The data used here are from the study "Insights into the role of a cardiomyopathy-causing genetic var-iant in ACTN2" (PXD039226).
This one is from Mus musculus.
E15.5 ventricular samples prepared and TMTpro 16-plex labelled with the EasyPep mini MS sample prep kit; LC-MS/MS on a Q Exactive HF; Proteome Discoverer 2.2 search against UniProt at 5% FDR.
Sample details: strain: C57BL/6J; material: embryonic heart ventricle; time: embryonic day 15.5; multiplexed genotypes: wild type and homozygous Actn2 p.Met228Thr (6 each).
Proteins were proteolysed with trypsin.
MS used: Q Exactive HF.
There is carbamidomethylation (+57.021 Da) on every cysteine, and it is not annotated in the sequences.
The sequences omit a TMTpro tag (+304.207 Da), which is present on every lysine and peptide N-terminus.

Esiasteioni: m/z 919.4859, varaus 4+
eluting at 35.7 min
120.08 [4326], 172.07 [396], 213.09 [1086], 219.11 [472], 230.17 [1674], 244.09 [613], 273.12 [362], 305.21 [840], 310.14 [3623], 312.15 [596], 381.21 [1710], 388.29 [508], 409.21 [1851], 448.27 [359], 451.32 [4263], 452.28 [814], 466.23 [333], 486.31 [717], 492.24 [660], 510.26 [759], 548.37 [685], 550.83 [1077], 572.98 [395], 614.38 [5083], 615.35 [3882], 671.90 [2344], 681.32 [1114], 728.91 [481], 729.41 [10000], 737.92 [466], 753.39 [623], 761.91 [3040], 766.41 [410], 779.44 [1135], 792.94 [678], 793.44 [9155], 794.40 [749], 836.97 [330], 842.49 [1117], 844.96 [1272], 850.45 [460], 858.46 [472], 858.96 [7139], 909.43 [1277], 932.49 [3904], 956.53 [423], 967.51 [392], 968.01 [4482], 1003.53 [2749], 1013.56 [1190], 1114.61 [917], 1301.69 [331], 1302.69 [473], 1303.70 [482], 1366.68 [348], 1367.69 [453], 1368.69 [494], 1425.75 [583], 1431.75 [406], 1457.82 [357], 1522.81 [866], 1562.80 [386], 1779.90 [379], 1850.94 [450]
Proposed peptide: FSKEEIDQMFAAFPPDVTGNLDYK 99%
Monoisotopic mass: 3673.9160 Da; Error: -0.4 ppm; Matched intensity: 81%; Bond coverage: 20 of 23; Neutral mass: 3673.914 Da
What each peak is: 451.32 y1+, 614.38 y2+, 729.41 y3+, 842.49 y4+, 956.53 y5+, 1013.56 y6+, 1114.61 y7+, 1425.75 y10+, 1522.81 y11+, 761.91 y11++, 452.28 b1+, 486.31 b3++, 550.83 b4++, 615.35 b5++, 671.90 b6++, 1457.82 b7+, 793.44 b8++, 858.96 b9++, 932.49 b10++, 968.01 b11++, 1003.53 b12++, 753.39 y11-NH3++, 850.45 b9-NH3++, 172.07 internal GN, 213.09 internal PD, 219.11 internal FA, 244.09 internal DQ, 273.12 internal TGN, 310.14 internal PPD, 312.15 internal PDV, 409.21 internal PPDV, 510.26 internal PPDVT, 120.08 Imm-F, 305.21 intact tag